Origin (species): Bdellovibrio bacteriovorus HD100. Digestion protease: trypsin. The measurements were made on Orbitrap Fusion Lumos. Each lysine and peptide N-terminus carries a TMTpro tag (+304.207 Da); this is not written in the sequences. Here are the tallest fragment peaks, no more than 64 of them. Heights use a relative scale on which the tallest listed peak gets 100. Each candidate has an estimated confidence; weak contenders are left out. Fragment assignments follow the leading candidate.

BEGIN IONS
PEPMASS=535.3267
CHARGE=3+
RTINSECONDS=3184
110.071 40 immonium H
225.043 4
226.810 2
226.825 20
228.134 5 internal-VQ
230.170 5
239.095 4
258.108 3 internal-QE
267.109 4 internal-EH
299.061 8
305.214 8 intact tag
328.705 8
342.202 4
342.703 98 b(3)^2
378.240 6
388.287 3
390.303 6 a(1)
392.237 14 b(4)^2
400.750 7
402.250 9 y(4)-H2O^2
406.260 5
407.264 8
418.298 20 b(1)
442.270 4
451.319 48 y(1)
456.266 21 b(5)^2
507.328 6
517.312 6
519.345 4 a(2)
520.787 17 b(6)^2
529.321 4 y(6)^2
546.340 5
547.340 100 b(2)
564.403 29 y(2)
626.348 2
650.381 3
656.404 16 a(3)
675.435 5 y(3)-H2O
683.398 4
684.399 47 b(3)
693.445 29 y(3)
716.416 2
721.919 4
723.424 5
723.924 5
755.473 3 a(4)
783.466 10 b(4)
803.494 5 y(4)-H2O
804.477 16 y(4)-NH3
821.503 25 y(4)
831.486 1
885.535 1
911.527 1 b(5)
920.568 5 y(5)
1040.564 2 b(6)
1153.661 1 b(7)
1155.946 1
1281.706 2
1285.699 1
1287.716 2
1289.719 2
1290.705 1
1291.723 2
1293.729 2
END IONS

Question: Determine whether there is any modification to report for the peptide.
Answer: No, none.

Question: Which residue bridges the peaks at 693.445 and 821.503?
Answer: The residue matching the gap of 128.058 is glutamine (Q), residue mass 128.059.

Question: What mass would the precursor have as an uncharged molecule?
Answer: 1602.958 Da, found by subtracting 1.00728 from the m/z and multiplying the difference by 3.

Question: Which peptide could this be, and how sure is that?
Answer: IEHVQELK
Estimated confidence: very high, 99%

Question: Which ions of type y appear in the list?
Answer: y1, y2, y3, y4, y5 and y6.